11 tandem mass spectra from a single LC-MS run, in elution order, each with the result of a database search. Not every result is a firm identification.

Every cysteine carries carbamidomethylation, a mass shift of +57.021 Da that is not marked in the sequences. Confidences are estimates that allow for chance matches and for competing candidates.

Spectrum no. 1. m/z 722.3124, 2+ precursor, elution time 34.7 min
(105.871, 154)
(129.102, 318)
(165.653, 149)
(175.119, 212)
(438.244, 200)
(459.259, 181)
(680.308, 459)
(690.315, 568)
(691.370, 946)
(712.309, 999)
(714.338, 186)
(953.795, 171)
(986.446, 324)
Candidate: none found

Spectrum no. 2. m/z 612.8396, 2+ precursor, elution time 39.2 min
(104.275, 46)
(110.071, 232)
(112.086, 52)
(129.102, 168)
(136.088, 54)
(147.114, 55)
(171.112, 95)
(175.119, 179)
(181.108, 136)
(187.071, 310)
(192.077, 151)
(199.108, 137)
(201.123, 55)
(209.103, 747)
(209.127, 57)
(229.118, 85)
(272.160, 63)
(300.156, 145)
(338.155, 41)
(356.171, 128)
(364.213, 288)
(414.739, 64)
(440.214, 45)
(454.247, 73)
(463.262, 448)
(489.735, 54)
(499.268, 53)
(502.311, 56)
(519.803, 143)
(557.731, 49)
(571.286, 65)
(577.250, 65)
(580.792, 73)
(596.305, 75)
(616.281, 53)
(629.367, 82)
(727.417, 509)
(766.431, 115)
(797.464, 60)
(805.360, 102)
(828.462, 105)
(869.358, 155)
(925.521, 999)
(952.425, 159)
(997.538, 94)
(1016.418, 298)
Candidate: GEIPTPQAQKR (strong, 95%)
Monoisotopic mass: 1223.6622 Da; Source protein: 23S rRNA (Guanosine-2'-O-)-methyltransferase RlmB (rlmB, Q1MIF9); Residues: 37-47
Fragment annotation: 112.09 [imm R-NH3], 171.11 [internal-PT-CO], 175.12 [y1], 187.07 [b2], 199.11 [internal-PT], 272.16 [a3], 300.16 [b3], 364.21 [y6^2], 414.74 [y7^2], 463.26 [y8^2], 502.31 [y4], 519.80 [y9^2], 727.42 [y6], 828.46 [y7], 925.52 [y8]

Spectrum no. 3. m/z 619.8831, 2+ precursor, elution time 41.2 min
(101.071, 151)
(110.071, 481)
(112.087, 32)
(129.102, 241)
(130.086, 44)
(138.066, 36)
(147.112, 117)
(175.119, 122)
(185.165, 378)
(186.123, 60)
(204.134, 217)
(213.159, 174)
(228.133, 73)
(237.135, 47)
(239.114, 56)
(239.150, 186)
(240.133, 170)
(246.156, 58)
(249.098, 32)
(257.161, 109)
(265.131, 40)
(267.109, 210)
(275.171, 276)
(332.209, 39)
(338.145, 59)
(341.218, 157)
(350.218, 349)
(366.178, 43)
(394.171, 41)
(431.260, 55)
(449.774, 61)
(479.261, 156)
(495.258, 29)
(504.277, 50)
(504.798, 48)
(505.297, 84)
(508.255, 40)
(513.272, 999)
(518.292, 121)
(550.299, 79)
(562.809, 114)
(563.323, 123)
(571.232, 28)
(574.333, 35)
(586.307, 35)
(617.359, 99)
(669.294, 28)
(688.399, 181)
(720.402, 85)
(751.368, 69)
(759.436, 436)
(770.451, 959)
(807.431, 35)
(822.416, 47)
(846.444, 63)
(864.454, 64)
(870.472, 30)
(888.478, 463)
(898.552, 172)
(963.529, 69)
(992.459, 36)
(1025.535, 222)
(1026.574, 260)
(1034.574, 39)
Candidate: IVQKPVSQAIR (weak, 60%)
Fragment annotation: 101.07 [imm Q], 112.09 [imm R-NH3], 175.12 [y1], 185.17 [a2], 213.16 [b2], 275.17 [b5-NH3^2], 341.22 [b3], 449.77 [y8^2], 504.80 [y9-H2O^2], 505.30 [y9-NH3^2], 574.33 [y5], 770.45 [y7], 898.55 [y8]
Probable co-eluting peptide: IVHEAAVSGVAGK [z=2] - 147.11 [y1], 204.13 [y2], 350.22 [b3], 431.26 [y5], 479.26 [b4], 518.29 [y6], 550.30 [b5], 617.36 [y7], 688.40 [y8], 720.40 [b7], 759.44 [y9], 807.43 [b8], 864.45 [b9], 888.48 [y10], 963.53 [b10], 1025.54 [y11]

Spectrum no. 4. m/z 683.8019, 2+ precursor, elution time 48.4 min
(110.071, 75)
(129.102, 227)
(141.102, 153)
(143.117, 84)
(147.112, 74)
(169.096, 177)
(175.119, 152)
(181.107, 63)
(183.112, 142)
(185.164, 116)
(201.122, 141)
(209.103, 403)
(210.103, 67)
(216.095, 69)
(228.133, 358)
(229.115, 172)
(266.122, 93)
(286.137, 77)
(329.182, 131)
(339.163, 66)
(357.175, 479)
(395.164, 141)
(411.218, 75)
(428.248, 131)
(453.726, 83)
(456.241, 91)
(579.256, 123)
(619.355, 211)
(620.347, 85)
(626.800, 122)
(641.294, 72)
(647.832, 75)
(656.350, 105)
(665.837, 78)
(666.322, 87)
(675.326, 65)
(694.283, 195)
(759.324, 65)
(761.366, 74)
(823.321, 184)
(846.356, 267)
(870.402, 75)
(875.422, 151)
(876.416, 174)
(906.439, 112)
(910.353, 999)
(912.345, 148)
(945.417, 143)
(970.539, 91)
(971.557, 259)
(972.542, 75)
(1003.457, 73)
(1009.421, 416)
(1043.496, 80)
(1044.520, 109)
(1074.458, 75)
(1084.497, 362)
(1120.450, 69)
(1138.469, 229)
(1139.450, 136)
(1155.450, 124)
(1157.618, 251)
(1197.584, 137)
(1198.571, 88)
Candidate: unknown
Part of the spectrum fits: AGVEVSEDEM[+15.9949]QR [z=2] - 175.12 [y1], 228.13 [b3], 357.18 [b4], 579.26 [y4], 694.28 [y5], 823.32 [y6], 910.35 [y7], 1009.42 [y8], 1138.47 [y9]

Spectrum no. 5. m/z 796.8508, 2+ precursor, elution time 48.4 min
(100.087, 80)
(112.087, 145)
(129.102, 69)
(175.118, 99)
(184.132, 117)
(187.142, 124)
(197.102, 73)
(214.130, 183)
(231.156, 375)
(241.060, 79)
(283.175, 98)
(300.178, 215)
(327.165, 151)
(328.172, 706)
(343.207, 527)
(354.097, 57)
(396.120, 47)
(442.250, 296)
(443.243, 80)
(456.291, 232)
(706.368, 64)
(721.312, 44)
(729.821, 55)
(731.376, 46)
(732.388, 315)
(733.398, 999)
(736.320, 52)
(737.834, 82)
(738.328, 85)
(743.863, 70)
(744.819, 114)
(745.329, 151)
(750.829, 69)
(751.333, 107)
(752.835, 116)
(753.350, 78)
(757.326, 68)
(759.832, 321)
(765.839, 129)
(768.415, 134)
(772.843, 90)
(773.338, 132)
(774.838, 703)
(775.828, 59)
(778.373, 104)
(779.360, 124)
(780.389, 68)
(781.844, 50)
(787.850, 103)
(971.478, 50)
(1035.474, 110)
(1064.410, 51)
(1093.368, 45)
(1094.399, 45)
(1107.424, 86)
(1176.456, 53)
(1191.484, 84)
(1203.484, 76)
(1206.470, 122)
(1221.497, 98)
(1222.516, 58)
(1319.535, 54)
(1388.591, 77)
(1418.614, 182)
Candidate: not identified

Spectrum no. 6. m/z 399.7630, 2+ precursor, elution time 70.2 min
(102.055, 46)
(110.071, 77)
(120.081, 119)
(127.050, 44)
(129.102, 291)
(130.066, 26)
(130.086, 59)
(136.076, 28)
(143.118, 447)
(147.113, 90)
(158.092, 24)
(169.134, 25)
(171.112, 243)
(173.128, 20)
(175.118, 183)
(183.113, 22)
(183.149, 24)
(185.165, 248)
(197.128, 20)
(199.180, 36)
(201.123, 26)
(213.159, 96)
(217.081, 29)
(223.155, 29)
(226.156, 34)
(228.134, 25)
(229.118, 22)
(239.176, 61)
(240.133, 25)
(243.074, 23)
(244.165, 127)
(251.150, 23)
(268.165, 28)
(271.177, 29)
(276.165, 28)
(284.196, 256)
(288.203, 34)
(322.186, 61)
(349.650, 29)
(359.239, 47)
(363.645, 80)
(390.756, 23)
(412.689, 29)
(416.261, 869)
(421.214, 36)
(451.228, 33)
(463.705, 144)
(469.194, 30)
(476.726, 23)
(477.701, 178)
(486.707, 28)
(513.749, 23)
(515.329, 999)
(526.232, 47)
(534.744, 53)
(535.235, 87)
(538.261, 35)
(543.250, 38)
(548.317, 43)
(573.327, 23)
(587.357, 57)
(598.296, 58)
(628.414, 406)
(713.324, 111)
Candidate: GLIVGAIR (strong, 95%)
Monoisotopic mass: 797.5123 Da
Fragment annotation: 143.12 [a2], 158.09 [y1-NH3], 171.11 [b2], 175.12 [y1], 185.17 [internal-IV-CO], 213.16 [internal-IV], 228.13 [internal-VGA], 271.18 [y2-NH3], 284.20 [b3], 288.20 [y2], 359.24 [y3], 390.76 [precursor-H2O^2], 416.26 [y4], 515.33 [y5], 628.41 [y6]

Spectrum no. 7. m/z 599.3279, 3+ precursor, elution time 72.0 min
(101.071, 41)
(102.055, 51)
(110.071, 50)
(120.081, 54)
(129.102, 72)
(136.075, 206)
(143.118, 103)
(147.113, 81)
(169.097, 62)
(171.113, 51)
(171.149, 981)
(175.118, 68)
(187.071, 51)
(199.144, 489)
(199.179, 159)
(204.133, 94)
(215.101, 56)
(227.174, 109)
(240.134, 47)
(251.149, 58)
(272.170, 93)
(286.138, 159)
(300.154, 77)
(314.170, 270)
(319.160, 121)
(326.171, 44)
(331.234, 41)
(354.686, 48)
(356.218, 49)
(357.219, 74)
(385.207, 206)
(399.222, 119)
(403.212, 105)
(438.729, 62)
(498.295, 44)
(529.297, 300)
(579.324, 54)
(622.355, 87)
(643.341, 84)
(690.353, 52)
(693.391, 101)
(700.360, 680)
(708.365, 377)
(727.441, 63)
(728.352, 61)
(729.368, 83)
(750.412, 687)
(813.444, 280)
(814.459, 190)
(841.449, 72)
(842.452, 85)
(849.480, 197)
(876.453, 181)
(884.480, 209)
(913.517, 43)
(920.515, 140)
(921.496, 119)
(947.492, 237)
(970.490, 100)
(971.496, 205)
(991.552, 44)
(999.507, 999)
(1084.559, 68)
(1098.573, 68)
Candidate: unknown

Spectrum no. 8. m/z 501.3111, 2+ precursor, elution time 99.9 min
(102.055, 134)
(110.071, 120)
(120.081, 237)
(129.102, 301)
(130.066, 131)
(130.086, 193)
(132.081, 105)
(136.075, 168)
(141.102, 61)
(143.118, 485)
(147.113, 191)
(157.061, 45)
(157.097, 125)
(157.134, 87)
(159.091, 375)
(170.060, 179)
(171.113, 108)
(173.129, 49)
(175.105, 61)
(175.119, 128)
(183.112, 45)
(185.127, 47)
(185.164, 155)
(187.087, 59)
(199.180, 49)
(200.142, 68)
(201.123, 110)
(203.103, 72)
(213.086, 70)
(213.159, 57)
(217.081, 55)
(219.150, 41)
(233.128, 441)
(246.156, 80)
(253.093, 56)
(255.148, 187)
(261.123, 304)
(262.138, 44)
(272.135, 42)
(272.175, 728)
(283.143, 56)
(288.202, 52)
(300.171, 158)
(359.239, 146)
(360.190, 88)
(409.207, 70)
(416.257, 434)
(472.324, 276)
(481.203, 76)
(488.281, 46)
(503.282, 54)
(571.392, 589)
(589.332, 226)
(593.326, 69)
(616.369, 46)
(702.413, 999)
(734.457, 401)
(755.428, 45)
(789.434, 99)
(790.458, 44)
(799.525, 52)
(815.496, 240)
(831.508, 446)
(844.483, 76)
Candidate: GIPYVLALR (very strong, 98%)
Monoisotopic mass: 1000.6070 Da
Fragment annotation: 136.08 [imm Y], 143.12 [a2], 171.11 [b2], 175.12 [y1], 288.20 [y2], 359.24 [y3], 360.19 [internal-PYV], 416.26 [y7^2], 472.32 [y4], 571.39 [y5], 734.46 [y6], 831.51 [y7]
Probable co-eluting peptide: WILTELAR [z=2] - 246.16 [y2], 300.17 [b2], 488.28 [y4], 589.33 [y5], 702.41 [y6], 815.50 [y7]

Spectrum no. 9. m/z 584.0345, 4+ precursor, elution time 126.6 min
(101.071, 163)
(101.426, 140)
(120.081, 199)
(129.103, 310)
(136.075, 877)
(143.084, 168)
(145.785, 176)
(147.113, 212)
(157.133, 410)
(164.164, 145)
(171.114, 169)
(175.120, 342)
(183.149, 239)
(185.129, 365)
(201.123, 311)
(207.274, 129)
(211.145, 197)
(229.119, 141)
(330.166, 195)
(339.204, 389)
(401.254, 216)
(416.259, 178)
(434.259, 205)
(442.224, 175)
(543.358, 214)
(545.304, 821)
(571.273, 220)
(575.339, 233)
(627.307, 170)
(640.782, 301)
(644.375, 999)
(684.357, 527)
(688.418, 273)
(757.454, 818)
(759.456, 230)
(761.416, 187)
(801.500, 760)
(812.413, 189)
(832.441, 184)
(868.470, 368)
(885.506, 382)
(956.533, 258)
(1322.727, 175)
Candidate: no confident match
Part of the spectrum fits: LAIDAAELAQLVEQIR [z=3] - 175.12 [y1], 185.13 [b2], 416.26 [y3], 545.30 [y4], 644.38 [y5], 684.36 [b7], 757.45 [y6]

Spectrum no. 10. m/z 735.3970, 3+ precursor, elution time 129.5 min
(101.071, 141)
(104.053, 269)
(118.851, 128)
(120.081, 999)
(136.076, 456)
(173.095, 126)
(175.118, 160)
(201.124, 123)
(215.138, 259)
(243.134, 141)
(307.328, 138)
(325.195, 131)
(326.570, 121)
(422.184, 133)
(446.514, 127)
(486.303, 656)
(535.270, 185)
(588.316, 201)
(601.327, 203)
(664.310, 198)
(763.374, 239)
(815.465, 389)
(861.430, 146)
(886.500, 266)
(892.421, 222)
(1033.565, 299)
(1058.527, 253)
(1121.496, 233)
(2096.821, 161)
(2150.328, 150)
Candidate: ITGAGVLAEDMLFATLDPTLR (strong, 90%)
Monoisotopic mass: 2203.1559 Da
Fragment annotation: 104.05 [imm M], 120.08 [imm F], 175.12 [y1], 215.14 [b2], 486.30 [y4], 601.33 [y5], 815.47 [y7], 886.50 [y8], 1033.57 [y9], 1058.53 [b11]

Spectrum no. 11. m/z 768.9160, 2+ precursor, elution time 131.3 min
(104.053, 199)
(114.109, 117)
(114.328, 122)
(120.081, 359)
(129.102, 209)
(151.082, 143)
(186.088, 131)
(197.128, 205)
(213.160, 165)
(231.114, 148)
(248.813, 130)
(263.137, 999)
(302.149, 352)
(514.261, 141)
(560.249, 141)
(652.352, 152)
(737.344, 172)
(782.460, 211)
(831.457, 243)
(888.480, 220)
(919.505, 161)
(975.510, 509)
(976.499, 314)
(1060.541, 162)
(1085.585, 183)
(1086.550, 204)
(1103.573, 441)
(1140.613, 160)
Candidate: no confident match

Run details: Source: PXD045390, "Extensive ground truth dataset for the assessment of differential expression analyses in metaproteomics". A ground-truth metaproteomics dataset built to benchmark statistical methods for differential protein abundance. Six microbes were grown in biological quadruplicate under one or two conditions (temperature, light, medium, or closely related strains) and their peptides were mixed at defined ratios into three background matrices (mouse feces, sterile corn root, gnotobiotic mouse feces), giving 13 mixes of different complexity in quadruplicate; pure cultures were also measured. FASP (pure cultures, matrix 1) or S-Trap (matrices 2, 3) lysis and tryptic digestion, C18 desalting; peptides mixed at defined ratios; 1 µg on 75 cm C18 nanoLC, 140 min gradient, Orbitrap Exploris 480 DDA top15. The proteins had been digested by trypsin. Peptides were fragmented with HCD and the spectra were recorded on Orbitrap Exploris 480.